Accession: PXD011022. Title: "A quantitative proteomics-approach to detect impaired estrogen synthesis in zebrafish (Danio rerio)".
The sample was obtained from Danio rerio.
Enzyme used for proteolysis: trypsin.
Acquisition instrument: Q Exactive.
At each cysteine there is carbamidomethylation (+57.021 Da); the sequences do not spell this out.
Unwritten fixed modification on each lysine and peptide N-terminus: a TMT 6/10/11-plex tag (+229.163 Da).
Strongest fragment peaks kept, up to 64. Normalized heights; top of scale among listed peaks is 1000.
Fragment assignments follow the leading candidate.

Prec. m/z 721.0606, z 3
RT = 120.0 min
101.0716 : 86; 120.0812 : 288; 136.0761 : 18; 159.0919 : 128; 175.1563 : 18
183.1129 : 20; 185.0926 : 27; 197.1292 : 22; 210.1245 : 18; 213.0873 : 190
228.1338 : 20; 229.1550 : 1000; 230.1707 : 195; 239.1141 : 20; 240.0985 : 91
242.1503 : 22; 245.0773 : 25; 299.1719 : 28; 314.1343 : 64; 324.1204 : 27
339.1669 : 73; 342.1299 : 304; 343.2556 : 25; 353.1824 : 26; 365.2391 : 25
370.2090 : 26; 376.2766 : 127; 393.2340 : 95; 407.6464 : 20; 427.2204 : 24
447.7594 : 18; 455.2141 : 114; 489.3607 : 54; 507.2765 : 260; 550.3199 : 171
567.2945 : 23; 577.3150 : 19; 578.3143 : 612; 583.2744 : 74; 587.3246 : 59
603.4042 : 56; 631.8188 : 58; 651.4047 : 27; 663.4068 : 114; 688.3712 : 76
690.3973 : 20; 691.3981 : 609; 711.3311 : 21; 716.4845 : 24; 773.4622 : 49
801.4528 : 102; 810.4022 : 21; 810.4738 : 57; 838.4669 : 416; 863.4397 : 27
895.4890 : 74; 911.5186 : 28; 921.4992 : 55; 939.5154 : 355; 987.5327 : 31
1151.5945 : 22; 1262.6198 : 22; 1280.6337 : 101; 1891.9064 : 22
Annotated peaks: 229.16 (y2 +PL), 393.23 (b1 +Y), 507.28 (b2 +N), 578.31 (b3 +A), 691.40 (b4 +L), 838.47 (b5 +F), 939.52 (b6 +T), 1151.59 (b8 +PD), 1280.63 (b9 +E), 921.50 (b6-H2O), 1262.62 (b9-H2O), 365.24 (a1), 550.32 (a3), 663.41 (a4), 810.47 (a5), 911.52 (a6), 185.09 (int(PD-CO)), 213.09 (int(PD)), 228.13 (int(QV)), 242.15 (int(LQ)), 245.08 (int(DE)), 299.17 (int(NAL)), 314.13 (int(TPD)), 324.12 (int(PDE-H2O)), 342.13 (int(PDE)), 370.21 (int(LQQ)), 455.21 (int(PDEL)), 583.27 (int(PDELQ)), 711.33 (int(PDELQQ)), 101.07 (immonium Q), 120.08 (immonium F), 136.08 (immonium Y), 230.17 (cleaved tag)
Proposed peptide: YNALFTPDELQQVALPL
Reliability: 99%
Lower-ranked matches: none close
Elemental formula: C98[13C]4H158N21[15N]O29 | Explained intensity: 80% | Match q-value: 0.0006 | Protein's organism: Danio rerio | Neutral mass: 2160.160 Da | Order taken from the database: P7-D8, L10-L15, P16-L17